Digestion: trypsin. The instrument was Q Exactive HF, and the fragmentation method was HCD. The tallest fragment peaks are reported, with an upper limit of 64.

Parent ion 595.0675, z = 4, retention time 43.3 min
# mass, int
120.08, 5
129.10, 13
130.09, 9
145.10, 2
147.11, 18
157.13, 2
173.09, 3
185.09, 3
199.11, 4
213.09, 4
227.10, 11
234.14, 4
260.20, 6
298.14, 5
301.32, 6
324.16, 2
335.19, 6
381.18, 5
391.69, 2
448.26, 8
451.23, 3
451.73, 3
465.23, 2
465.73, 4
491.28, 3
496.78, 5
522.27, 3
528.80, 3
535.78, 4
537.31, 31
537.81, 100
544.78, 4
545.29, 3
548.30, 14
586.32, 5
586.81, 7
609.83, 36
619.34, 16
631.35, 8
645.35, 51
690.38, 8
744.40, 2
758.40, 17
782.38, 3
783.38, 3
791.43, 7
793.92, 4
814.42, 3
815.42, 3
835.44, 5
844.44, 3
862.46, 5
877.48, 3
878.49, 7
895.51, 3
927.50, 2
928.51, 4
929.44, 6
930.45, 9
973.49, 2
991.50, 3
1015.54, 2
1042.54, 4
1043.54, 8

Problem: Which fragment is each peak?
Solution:
m/z 147.11: y1 +K
m/z 234.14: y2 +S
m/z 335.19: y3 +T
m/z 491.28: y5 +GV
m/z 548.30: y6 +G
m/z 619.34: y7 +A
m/z 690.38: y8 +A
m/z 791.43: y9 +T
m/z 862.46: y10 +A
m/z 991.50: y11 +E
m/z 544.78: y12^2 +P
m/z 895.51: b8
m/z 448.26: b8^2
m/z 496.78: b9^2 +P
m/z 609.83: b11^2 +PE
m/z 645.35: b12^2 +A
m/z 758.40: b14^2 +PE
m/z 793.92: b15^2 +A
m/z 844.44: b16^2 +T
m/z 129.10: y1-18
m/z 130.09: y1-17
m/z 973.49: y11-18
m/z 535.78: y12-18^2
m/z 878.49: b8-17
m/z 835.44: b16-18^2
m/z 145.10: internal-AT-28
m/z 173.09: internal-AT
m/z 199.11: internal-PT
m/z 227.10: internal-EP
m/z 298.14: internal-PEA
m/z 324.16: internal-EPP

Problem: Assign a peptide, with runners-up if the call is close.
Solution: RIRAAPTEPPEAPEATAAGGVTSK (0.99)

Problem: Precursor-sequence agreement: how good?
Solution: The calculated m/z comes out at 595.0672, for an error of +0.5 ppm.

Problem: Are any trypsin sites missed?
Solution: Yes; the enzyme missed 2, after R1 and R3.